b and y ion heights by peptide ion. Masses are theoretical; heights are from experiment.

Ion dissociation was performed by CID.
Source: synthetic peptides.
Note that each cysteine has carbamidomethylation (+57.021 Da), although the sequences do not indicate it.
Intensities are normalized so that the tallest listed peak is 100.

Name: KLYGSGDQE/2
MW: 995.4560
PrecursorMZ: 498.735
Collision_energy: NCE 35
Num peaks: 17
148.060 12 y(1)
242.186 29 b(2)
276.119 8 y(2)
361.179 12 b(7)²⁺
391.146 12 y(3)
405.250 75 b(3)
425.209 62 b(8)²⁺
448.167 29 y(4)
462.271 29 b(4)
535.199 12 y(5)
549.303 38 b(5)
592.221 62 y(6)
606.325 12 b(6)
721.352 50 b(7)
755.284 50 y(7)
849.410 100 b(8)
868.368 4 y(8)

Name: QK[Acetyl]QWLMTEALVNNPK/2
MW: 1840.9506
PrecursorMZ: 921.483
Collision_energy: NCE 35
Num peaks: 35
299.171 15 b(2)
358.208 20 y(3)
427.230 16 b(3)
472.251 64 y(4)
493.269 1 y(9)²⁺
544.266 1 b(8)²⁺
558.790 3 y(10)²⁺
571.320 73 y(5)
579.784 5 b(9)²⁺
613.309 10 b(4)
615.332 4 y(11)²⁺
636.326 2 b(10)²⁺
684.404 56 y(6)
685.860 39 b(11)²⁺
708.371 5 y(12)²⁺
726.393 22 b(5)
742.882 3 b(12)²⁺
755.441 72 y(7)
772.401 15 y(13)²⁺
799.903 2 b(13)²⁺
848.430 2 b(14)²⁺
857.434 29 b(6)
884.484 44 y(8)
958.482 7 b(7)
985.531 98 y(9)
1087.524 7 b(8)
1116.572 100 y(10)
1158.561 10 b(9)
1229.656 43 y(11)
1271.645 11 b(10)
1370.714 10 b(11)
1415.735 19 y(12)
1484.757 3 b(12)
1543.794 12 y(13)
1598.800 3 b(13)

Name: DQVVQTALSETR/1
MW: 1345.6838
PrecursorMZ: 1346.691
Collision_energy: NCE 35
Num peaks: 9
605.325 1 y(5)
676.362 2 y(6)
742.373 1 b(7)
777.410 1 y(7)
855.457 1 b(8)
905.469 1 y(8)
1004.537 2 y(9)
1103.605 2 y(10)
1231.664 100 y(11)

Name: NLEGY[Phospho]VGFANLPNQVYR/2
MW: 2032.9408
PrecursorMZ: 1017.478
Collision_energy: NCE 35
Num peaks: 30
338.182 4 y(2)
357.177 2 b(3)
437.251 4 y(3)
565.309 2 y(4)
639.833 2 y(11)²⁺
657.228 9 b(5)
679.352 10 y(5)
756.296 13 b(6)
776.405 100 y(6)
810.882 2 y(13)²⁺
813.318 2 b(7)
839.393 10 y(14)²⁺
889.489 21 y(7)
903.914 13 y(15)²⁺
960.386 29 b(8)
1003.532 23 y(8)
1031.423 5 b(9)
1074.569 28 y(9)
1145.466 9 b(10)
1221.637 8 y(10)
1258.550 42 b(11)
1278.659 43 y(11)
1355.603 1 b(12)
1377.727 18 y(12)
1469.646 1 b(13)
1597.705 2 b(14)
1620.757 2 y(13)
1677.778 5 y(14)
1696.773 5 b(15)
1859.836 3 b(16)

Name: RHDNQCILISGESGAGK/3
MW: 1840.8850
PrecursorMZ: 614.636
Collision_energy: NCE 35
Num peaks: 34
204.134 1 y(2)
294.167 2 b(2)
326.152 3 b(5)²⁺
332.193 3 y(4)
346.664 1 y(8)²⁺
403.206 5 y(9)²⁺
406.167 16 b(6)²⁺
409.194 2 b(3)
419.225 4 y(5)
459.748 11 y(10)²⁺
462.709 40 b(7)²⁺
516.290 1 y(11)²⁺
519.251 81 b(8)²⁺
523.237 1 b(4)
548.267 9 y(6)
575.793 100 b(9)²⁺
596.306 27 y(12)²⁺
605.289 75 y(7)
647.820 5 b(11)²⁺
651.296 3 b(5)
692.321 64 y(8)
712.341 4 b(12)²⁺
717.356 2 y(14)²⁺
755.857 8 b(13)²⁺
774.870 1 y(15)²⁺
784.368 3 b(14)²⁺
805.405 36 y(9)
811.326 5 b(6)
819.886 22 b(15)²⁺
848.397 4 b(16)²⁺
918.489 20 y(10)
924.410 9 b(7)
1031.573 2 y(11)
1037.495 6 b(8)

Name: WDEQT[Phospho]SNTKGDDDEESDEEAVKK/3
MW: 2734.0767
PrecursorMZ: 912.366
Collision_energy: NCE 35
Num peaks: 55
275.208 6 y(2)
302.114 14 b(2)
352.203 5 y(6)²⁺
374.276 8 y(3)
409.716 5 y(7)²⁺
431.156 15 b(3)
445.313 22 y(4)
453.232 5 y(8)²⁺
517.754 14 y(9)²⁺
559.215 12 b(4)
574.356 22 y(5)
582.275 25 y(10)²⁺
585.727 8 b(9)²⁺
614.238 9 b(10)²⁺
639.788 42 y(11)²⁺
671.751 14 b(11)²⁺
697.302 43 y(12)²⁺
703.398 58 y(6)
729.264 25 b(12)²⁺
740.229 12 b(5)
754.815 17 y(13)²⁺
783.326 66 y(14)²⁺
786.778 14 b(13)²⁺
818.425 43 y(7)
827.261 20 b(6)
847.374 23 y(15)²⁺
851.299 11 b(14)²⁺
897.897 15 y(16)²⁺
905.457 12 y(8)
941.304 5 b(7)
954.919 38 y(17)²⁺
959.337 8 b(16)²⁺
998.435 26 y(18)²⁺
1016.850 25 b(17)²⁺
1034.500 29 y(9)
1042.351 8 b(8)
1081.371 8 b(18)²⁺
1088.942 14 y(19)²⁺
1145.893 11 b(19)²⁺
1152.971 100 y(20)²⁺
1163.543 18 y(10)
1170.446 9 b(9)
1181.411 15 b(20)²⁺
1217.492 18 y(21)²⁺
1227.468 14 b(10)
1230.945 12 b(21)²⁺
1275.006 20 y(22)²⁺
1278.570 18 y(11)
1294.993 5 b(22)²⁺
1342.495 15 b(11)
1393.597 12 y(12)
1457.522 8 b(12)
1508.623 2 y(13)
1565.645 11 y(14)
1572.549 6 b(13)

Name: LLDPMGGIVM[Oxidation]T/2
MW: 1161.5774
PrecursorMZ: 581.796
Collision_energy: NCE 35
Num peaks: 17
227.175 23 b(2)
267.101 31 y(2)
342.202 69 b(3)
366.169 87 y(3)
439.255 3 b(4)
479.253 38 y(4)
536.275 62 y(5)
570.296 54 b(5)
593.296 23 y(6)
627.317 21 b(6)
684.339 38 b(7)
724.337 5 y(7)
797.423 100 b(8)
821.390 85 y(8)
896.491 62 b(9)
936.417 8 y(9)
1043.526 28 b(10)

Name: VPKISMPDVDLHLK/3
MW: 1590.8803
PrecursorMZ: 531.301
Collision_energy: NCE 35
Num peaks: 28
197.128 2 b(2)
260.197 4 y(2)
313.187 3 y(5)²⁺
325.223 2 b(3)
328.694 2 b(6)²⁺
362.721 19 y(6)²⁺
377.220 2 b(7)²⁺
397.256 4 y(3)
420.235 1 y(7)²⁺
434.733 13 b(8)²⁺
438.307 4 b(4)
468.761 100 y(8)²⁺
484.268 5 b(9)²⁺
510.340 12 y(4)
525.340 8 b(5)
541.781 3 b(10)²⁺
577.797 4 y(10)²⁺
625.367 27 y(5)
634.339 9 y(11)²⁺
656.380 34 b(6)
666.853 13 b(12)²⁺
698.387 29 y(12)²⁺
723.395 11 b(13)²⁺
724.435 15 y(6)
746.913 59 y(13)²⁺
839.462 10 y(7)
868.460 11 b(8)
936.515 13 y(8)

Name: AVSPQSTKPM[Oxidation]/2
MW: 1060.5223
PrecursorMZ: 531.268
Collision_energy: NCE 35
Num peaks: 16
171.113 2 b(2)
258.145 4 b(3)
263.106 6 y(2)
354.173 2 y(6)²⁺
391.201 4 y(3)
402.700 100 y(7)²⁺
446.216 85 y(8)²⁺
483.256 2 b(5)
492.249 4 y(4)
570.288 2 b(6)
579.281 6 y(5)
671.336 3 b(7)
707.339 2 y(6)
799.431 4 b(8)
804.392 12 y(7)
891.424 8 y(8)

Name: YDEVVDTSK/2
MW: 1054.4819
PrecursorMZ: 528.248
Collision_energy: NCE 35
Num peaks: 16
234.145 7 y(2)
279.098 57 b(2)
335.193 12 y(3)
389.203 1 y(7)²⁺
408.140 34 b(3)
446.717 1 y(8)²⁺
450.219 39 y(4)
507.209 42 b(4)
549.288 100 y(5)
606.277 11 b(5)
648.356 51 y(6)
721.304 5 b(6)
777.399 94 y(7)
822.352 2 b(7)
892.426 15 y(8)
909.384 2 b(8)

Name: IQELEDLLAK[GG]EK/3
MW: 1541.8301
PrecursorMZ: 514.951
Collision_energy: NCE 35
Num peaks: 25
242.150 10 b(2)
259.650 2 y(3)²⁺
276.155 10 y(2)
295.169 9 y(4)²⁺
351.711 24 y(5)²⁺
371.193 5 b(3)
408.253 8 y(6)²⁺
465.766 7 y(7)²⁺
484.277 7 b(4)
518.293 2 y(3)
530.288 3 y(8)²⁺
586.830 10 y(9)²⁺
589.330 100 y(4)
613.319 6 b(5)
634.348 3 b(10)²⁺
651.351 29 y(10)²⁺
698.870 4 b(11)²⁺
702.414 25 y(5)
715.380 24 y(11)²⁺
728.346 31 b(6)
815.499 3 y(6)
841.430 54 b(7)
930.525 2 y(7)
954.514 6 b(8)
1025.551 1 b(9)

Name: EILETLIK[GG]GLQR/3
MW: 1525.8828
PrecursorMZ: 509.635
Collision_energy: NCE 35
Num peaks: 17
175.119 3 y(1)
208.634 2 y(3)²⁺
237.145 2 y(4)²⁺
243.134 11 b(2)
303.178 19 y(2)
356.218 2 b(3)
358.214 100 y(5)²⁺
414.756 23 y(6)²⁺
416.262 22 y(3)
471.298 11 y(7)²⁺
473.283 66 y(4)
521.822 45 y(8)²⁺
586.308 31 b(5)
642.885 24 y(10)²⁺
699.392 5 b(6)
715.421 2 y(5)
812.476 2 b(7)